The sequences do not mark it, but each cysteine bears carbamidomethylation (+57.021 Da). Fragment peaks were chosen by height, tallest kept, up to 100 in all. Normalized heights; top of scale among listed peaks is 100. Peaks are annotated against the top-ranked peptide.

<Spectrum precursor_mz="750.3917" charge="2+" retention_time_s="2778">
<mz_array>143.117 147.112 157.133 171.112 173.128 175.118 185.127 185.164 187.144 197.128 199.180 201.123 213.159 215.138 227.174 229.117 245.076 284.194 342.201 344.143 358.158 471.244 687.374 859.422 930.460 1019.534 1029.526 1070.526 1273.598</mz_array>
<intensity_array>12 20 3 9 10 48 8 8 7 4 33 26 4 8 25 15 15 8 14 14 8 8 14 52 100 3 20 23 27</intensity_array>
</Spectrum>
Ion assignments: 175.118 = y(1), 687.374 = y(7), 859.422 = y(9), 930.460 = y(10), 1029.526 = y(11), 1273.598 = y(13), 227.174 = b(2), 342.201 = b(3), 471.244 = b(4), 199.180 = a(2), 143.117 = internal-VA-CO, 171.112 = internal-VA, 201.123 = internal-LD-CO, 229.117 = internal-LD, 245.076 = internal-DE, 344.143 = internal-DEV, 358.158 = internal-LDE
Peptide: LLDEVAGDAEAVAAR
ID confidence: 99%
Other possibilities: none found
Modified residues: none
Molecular formula: C63H106N18O24
Calculated monoisotopic mass: 1498.7627 Da
Precursor error: +4.1 ppm
Matched intensity: 81%
Cleavages seen: 7 of 14
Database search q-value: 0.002
Order not fixed by the main ion series: G7-D8, A9-A14

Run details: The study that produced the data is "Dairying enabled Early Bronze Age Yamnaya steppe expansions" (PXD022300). Ancient dental calculus from individuals of the western Eurasian steppe, from the Eneolithic to the Late Bronze Age, was analysed by shotgun palaeoproteomics. The aim was to detect dietary milk proteins and their animal source, and to test whether dairying began at the start of the Early Bronze Age. Each run is one individual's calculus extract. Experimental condition: organism: Homo sapiens; material: dental calculus (ancient). Protease for the digest: trypsin. Instrument: Q Exactive HF.